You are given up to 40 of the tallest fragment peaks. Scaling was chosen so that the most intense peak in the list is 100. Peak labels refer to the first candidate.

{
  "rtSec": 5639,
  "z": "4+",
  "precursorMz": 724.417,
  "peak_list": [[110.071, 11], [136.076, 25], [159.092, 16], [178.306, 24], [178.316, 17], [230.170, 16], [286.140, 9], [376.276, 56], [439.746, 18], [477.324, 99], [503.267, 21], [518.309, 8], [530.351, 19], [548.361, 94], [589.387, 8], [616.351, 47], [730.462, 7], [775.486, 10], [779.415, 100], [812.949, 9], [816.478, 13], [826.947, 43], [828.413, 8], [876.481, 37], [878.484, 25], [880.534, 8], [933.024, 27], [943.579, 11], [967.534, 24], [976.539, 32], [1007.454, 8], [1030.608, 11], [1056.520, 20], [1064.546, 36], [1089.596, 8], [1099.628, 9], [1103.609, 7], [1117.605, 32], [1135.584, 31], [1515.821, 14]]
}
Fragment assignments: 110.071 -> Imm-H | 136.076 -> Imm-Y | 230.170 -> tag ion | 286.140 -> internal GDL | 376.276 -> y1 | 477.324 -> y2 | 503.267 -> b3 | 518.309 -> internal PLGLH | 530.351 -> y3-H2O | 548.361 -> y3 | 616.351 -> b4 | 775.486 -> y6 | 779.415 -> b5 | 826.947 -> b14++ | 876.481 -> b15++ | 878.484 -> b6 | 880.534 -> y16++ | 933.024 -> b16++ | 943.579 -> y8 | 967.534 -> b17-H2O++ | 976.539 -> b17++ | 1030.608 -> y9 | 1064.546 -> b8 | 1117.605 -> b21++ | 1135.584 -> b9 | 1515.821 -> b13
Best candidate: (tmt)-TGDLYVADAPLGLHVISPAGGLATK(tmt)
Estimated confidence: 99%
Molecular formula: C126[13C]8H218N30[15N]2O38; Theoretical neutral mass: 2893.6319 Da; Bond coverage: 16 of 24; Order not shown by the fragments: T1-D3, A7-D8, P10-L13, P18-A19

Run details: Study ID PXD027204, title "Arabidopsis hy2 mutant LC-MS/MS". The sample was obtained from Arabidopsis thaliana. The peptides result from digestion with trypsin. Precursors were fragmented using HCD; instrument: Orbitrap Fusion Lumos.